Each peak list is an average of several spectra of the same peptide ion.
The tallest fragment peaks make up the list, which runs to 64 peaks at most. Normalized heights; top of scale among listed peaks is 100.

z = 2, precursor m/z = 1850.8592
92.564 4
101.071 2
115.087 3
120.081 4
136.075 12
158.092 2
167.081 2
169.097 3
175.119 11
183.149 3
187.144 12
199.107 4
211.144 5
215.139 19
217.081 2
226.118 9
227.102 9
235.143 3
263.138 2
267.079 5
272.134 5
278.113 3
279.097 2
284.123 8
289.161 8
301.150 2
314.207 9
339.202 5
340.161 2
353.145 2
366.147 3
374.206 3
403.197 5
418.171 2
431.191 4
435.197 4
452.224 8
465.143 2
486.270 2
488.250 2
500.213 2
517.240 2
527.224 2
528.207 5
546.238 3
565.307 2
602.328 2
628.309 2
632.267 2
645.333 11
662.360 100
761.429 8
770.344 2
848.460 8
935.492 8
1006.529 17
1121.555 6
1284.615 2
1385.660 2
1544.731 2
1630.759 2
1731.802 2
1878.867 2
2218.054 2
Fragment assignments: [(175.119, "y1+"), (289.161, "y2+"), (452.224, "y3+"), (565.307, "y4+"), (662.360, "y5+"), (761.429, "y6+"), (848.460, "y7+"), (935.492, "y8+"), (1006.529, "y9+"), (1121.555, "y10+"), (1284.615, "y11+"), (1385.660, "y12+"), (1630.759, "y15+"), (1731.802, "y16+"), (1878.867, "y17+"), (215.139, "b2+"), (314.207, "b3+"), (158.092, "y1-NH3+"), (272.134, "y2-NH3+"), (435.197, "y3-NH3+"), (645.333, "y5-NH3+"), (187.144, "a2+"), (183.149, "internal PL-CO"), (199.107, "internal PE-CO"), (211.144, "internal PL"), (217.081, "internal SE"), (226.118, "internal PQ"), (227.102, "internal PE"), (235.143, "internal VY-CO"), (263.138, "internal VY"), (267.079, "internal YC"), (278.113, "internal YN"), (279.097, "internal YD"), (284.123, "internal PEG"), (339.202, "internal PQL"), (340.161, "internal NPQ"), (366.147, "internal VYC"), (374.206, "internal PLY"), (431.191, "internal PEGF"), (486.270, "internal PQLF"), (488.250, "internal PLYN"), (101.071, "immonium Q"), (120.081, "immonium F"), (136.075, "immonium Y")]
Likeliest peptide: TLVYCSEGSPEGFNPQLFTSGTTYDASSVPLYNR
Confidence: very strong
PTMs: none
Elemental formula: C164H242N40O56S
Theoretical neutral mass: 3699.7039 Da
Matched intensity: 87%
Residues the ladder does not order: T1-L2, Y4-L17, S20-T22

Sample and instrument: The biological source of the sample is Escherichia coli. The method of fragmentation was HCD.